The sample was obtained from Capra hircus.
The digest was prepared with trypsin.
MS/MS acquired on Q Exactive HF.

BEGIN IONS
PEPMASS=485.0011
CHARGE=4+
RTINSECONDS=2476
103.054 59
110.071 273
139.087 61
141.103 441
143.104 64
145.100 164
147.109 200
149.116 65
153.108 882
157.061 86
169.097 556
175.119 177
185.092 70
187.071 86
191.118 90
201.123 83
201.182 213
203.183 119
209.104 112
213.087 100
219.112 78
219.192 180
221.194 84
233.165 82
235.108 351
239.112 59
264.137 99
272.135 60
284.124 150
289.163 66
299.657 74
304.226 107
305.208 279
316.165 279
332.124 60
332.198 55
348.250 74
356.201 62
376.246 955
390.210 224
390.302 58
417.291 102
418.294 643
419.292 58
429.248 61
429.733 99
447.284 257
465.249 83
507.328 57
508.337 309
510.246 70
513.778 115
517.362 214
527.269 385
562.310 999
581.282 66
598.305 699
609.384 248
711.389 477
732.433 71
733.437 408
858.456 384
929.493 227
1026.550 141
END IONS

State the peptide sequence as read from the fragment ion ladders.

Precursor m/z = 485.0011, charge = 4+, neutral mass = 1935.975 Da.

y series read C-terminus first; origin at water plus a proton (19.018):
y1 175.119: +156.101 = R
y2 289.163: +114.044 = N
y3 390.210: +101.047 = T
y4 527.269: +137.059 = H
y5 598.305: +71.036 = A
y6 711.389: +113.084 = L/I
y7 858.456: +147.067 = F
y8 929.493: +71.037 = A
y9 1026.550: +97.057 = P
Subtracting the last y ion from MH+: 910.43 = unidentified residues

The b ladder begins at 1.007 (a proton) and is read from the N-terminus:
b1 376.246: +375.239 = A with the terminal +304.21
b2 447.284: +71.038 = A
b3 562.310: +115.026 = D

The complement of y 1026.550 lies 349.13 from b 562.310: a gap that fits W + Y (order open)

So far the sequence reads (itraq8)-AAD{349.13}PAFLAHTNR, with masses in place of the unread parts. Leu and Ile weigh the same, so both are written L.

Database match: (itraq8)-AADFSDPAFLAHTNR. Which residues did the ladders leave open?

349.13 Da is FSD, whose residues add up to 349.127.
The whole peptide comes to 1935.975 Da, against 1935.975 measured.

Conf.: almost certain
Explained peaks:
  110.071 immonium H
  141.103 int PA-28
  169.097 int PA
  175.119 y1
  185.092 int DP-28
  187.071 int AD
  191.118 int AF-28
  209.104 int AH
  213.087 int DP
  219.112 int AF
  235.108 int FS
  239.112 int HT
  264.137 y4^2
  272.135 y2-17
  284.124 int DPA
  289.163 y2
  299.657 y5^2
  316.165 int PAF
  332.198 int AFL
  348.250 a1
  356.201 y6^2
  376.246 b1
  390.210 y3
  419.292 a2
  429.248 int PAFL
  429.733 y7^2
  447.284 b2
  465.249 y8^2
  510.246 y4-17
  513.778 y9^2
  527.269 y4
  562.310 b3
  581.282 y5-17
  598.305 y5
  711.389 y6
  858.456 y7
  929.493 y8
  1026.550 y9